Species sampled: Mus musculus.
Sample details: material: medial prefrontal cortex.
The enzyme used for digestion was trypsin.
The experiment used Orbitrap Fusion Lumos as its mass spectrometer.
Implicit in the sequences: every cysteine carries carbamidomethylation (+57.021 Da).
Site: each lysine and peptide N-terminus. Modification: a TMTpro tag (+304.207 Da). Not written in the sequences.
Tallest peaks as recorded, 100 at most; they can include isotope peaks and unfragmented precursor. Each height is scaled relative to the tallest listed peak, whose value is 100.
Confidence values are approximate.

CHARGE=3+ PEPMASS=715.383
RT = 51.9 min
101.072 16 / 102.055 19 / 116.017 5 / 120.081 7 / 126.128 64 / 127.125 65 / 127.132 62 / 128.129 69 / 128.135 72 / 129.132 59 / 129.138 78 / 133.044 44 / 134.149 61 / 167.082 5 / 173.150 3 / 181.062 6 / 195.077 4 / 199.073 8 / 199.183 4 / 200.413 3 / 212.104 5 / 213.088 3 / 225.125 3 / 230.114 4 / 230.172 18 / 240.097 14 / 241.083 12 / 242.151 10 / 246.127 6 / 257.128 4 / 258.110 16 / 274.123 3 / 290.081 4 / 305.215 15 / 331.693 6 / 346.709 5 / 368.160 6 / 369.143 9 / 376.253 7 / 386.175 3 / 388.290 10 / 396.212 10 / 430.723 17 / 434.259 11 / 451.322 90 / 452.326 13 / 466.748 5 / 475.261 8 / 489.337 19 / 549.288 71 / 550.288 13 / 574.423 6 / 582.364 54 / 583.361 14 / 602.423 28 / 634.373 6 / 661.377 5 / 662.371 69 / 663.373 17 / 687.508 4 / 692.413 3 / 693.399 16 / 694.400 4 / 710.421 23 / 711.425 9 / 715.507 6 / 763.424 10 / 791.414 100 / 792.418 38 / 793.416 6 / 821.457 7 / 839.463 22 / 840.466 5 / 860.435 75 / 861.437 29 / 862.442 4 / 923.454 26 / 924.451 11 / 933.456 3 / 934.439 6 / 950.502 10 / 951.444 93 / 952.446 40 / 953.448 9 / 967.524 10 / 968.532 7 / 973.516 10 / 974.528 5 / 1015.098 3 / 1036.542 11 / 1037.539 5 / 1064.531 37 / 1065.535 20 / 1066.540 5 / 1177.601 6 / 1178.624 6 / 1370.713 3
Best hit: EDLECLIQEQMK, probability 0.99
Modified residues: only the fixed ones | Theoretical neutral mass: 2143.1150 Da | Cleavages seen: 11 of 11 | Taxon: Mus musculus | Residues the ladder does not order: none
Assignments: 101.072 Imm-Q, 102.055 Imm-E, 126.128 reporter ion, 127.125 reporter ion, 127.132 reporter ion, 128.129 reporter ion, 128.135 reporter ion, 129.132 reporter ion, 129.138 reporter ion, 133.044 Imm-C(cam), 134.149 reporter ion, 230.114 internal-QE-CO, 240.097 internal-QE-H2O, 242.151 internal-IQ, 246.127 internal-CL-CO, 258.110 internal-QE, 274.123 internal-CL, 290.081 internal-EC, 305.215 tag ion, 434.259 b1, 451.322 y1, 452.326 y1 13C, 475.261 y5-H2O++, 549.288 b2, 550.288 b2 13C, 582.364 y2, 634.373 a3, 662.371 b3, 663.373 b3 13C, 692.413 y3-H2O, 693.399 y3-NH3, 694.400 y3-NH3 13C, 710.421 y3, 711.425 y3 13C, 763.424 a4, 791.414 b4, 792.418 b4 13C, 793.416 b4 13C2, 821.457 y4-H2O, 839.463 y4, 840.466 y4 13C, 923.454 a5, 924.451 a5 13C, 950.502 y5-NH3, 951.444 b5, 952.446 b5 13C, 953.448 b5 13C2, 967.524 y5, 968.532 y5 13C, 1064.531 b6, 1065.535 b6 13C, 1066.540 b6 13C2